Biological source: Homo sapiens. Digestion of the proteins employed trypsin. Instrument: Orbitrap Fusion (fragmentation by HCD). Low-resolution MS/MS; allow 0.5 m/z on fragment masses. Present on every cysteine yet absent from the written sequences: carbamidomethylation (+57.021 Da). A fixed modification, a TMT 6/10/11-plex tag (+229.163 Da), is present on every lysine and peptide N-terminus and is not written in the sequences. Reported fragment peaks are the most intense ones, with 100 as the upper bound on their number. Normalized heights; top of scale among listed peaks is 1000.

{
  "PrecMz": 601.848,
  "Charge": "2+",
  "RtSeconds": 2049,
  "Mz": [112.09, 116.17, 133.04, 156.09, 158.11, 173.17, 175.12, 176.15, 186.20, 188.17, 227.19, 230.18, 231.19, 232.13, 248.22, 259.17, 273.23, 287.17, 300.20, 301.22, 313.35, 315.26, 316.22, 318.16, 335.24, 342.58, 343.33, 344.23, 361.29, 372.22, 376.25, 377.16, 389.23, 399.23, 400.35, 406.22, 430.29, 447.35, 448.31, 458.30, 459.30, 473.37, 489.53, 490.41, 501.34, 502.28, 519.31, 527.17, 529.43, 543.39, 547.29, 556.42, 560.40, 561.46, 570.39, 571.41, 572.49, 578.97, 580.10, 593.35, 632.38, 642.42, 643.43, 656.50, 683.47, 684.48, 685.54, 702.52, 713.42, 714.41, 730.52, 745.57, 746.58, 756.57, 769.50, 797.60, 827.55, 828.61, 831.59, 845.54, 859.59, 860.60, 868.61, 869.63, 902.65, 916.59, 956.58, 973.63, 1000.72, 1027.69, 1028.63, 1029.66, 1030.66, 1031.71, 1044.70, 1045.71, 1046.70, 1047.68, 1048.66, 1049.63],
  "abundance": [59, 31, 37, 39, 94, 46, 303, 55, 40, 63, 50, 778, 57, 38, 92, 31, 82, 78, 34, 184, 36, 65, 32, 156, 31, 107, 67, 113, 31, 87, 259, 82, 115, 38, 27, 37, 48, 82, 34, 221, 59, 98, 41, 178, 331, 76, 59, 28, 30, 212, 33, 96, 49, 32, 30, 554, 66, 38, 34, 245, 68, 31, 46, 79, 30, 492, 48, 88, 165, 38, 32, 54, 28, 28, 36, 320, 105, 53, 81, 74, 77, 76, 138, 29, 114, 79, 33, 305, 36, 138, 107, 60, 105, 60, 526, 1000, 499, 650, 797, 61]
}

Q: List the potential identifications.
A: GGNIILACR
Match confidence: 0.99

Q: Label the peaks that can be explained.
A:
ion	m/z
y_1-NH3	158.11
y_1	175.12
a_1	259.17
b_1	287.17
y_2-NH3	318.16
y_2	335.24
b_2	344.23
y_3-NH3	389.23
y_3	406.22
b_3	458.30
b_3+i	459.30
y_4	519.31
a_4	543.39
b_4	571.41
b_4+i	572.49
y_5	632.38
a_5	656.50
b_5	684.48
b_5+i	685.54
y_6	745.57
y_6+i	746.58
b_6	797.60
y_7	859.59
b_7	868.61
b_7+i	869.63
y_8	916.59
b_8	1028.63
b_8+i	1029.66

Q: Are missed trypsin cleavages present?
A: It has none.

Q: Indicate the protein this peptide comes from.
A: Retinol dehydrogenase 13 (RDH13, Q8NBN7), residues 62 to 70.